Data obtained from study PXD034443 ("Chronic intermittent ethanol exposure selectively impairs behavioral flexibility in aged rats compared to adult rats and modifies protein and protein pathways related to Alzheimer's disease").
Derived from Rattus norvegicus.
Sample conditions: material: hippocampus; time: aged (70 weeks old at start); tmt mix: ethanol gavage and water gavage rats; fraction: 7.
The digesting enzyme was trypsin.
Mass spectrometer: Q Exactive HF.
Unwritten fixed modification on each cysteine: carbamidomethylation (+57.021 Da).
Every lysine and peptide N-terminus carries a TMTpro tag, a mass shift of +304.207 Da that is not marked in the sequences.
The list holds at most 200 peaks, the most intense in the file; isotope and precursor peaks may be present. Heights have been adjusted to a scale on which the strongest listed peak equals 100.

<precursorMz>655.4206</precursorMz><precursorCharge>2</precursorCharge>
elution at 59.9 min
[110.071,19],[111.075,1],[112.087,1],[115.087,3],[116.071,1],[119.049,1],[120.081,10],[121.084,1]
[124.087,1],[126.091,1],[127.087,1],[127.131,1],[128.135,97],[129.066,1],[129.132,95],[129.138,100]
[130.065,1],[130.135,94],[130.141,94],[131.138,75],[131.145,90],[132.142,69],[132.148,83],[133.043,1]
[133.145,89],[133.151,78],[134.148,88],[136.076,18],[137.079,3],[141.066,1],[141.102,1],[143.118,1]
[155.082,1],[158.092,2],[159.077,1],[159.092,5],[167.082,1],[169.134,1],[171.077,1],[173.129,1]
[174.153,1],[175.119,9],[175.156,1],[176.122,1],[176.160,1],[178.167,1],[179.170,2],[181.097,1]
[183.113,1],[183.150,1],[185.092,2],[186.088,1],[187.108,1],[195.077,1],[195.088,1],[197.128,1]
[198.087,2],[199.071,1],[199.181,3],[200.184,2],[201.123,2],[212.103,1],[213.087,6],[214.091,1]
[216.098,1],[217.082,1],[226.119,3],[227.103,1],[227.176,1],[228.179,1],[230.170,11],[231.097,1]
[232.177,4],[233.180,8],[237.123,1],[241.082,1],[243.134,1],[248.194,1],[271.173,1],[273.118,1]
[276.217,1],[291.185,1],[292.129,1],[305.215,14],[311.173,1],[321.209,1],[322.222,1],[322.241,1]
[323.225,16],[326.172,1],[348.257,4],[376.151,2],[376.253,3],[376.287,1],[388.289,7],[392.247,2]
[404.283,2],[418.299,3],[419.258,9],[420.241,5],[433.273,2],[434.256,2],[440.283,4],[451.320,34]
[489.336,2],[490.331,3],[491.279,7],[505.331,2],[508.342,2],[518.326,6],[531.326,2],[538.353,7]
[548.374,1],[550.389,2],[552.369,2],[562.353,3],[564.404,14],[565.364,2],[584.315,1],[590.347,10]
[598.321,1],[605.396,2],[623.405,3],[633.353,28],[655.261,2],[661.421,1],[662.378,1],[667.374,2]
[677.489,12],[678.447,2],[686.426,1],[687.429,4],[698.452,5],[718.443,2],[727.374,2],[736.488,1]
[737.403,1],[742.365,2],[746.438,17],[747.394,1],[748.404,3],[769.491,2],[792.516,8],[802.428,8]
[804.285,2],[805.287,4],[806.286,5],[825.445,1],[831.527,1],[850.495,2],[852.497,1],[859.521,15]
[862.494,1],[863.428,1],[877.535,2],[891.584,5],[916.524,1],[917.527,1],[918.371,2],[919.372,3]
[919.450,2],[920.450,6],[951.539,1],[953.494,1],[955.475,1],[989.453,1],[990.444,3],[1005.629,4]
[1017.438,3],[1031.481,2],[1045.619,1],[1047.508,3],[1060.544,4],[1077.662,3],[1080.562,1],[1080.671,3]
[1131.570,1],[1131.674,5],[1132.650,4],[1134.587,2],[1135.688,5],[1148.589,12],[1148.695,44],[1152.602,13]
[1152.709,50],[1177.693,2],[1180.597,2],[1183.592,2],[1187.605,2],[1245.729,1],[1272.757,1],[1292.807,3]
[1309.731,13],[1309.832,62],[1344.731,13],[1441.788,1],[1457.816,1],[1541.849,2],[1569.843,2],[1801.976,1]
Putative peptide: GGVDILK
Assignment confidence: high, 95%
Alternatives: none in contention
Modifications: only the fixed ones | Precursor mass error: +0.3 ppm | Taxon: Rattus norvegicus | Precursor neutral mass: 1308.827 Da
Matched peaks: reporter ion at 127.13; reporter ion at 128.14; reporter ion at 129.13; reporter ion at 129.14; reporter ion at 130.14; reporter ion at 130.14; reporter ion at 131.14; reporter ion at 131.15; reporter ion at 132.14; reporter ion at 132.15; reporter ion at 133.15; reporter ion at 133.15; reporter ion at 134.15; tag ion at 305.22; b2 at 419.26; y1 at 451.32; a3 at 490.33; b3 at 518.33; y2 at 564.40; b4 at 633.35; y3 at 677.49; a5 at 718.44; b5 at 746.44; y4 at 792.52; a6 at 831.53; b6 at 859.52; y5 at 891.58; precursor at 1309.83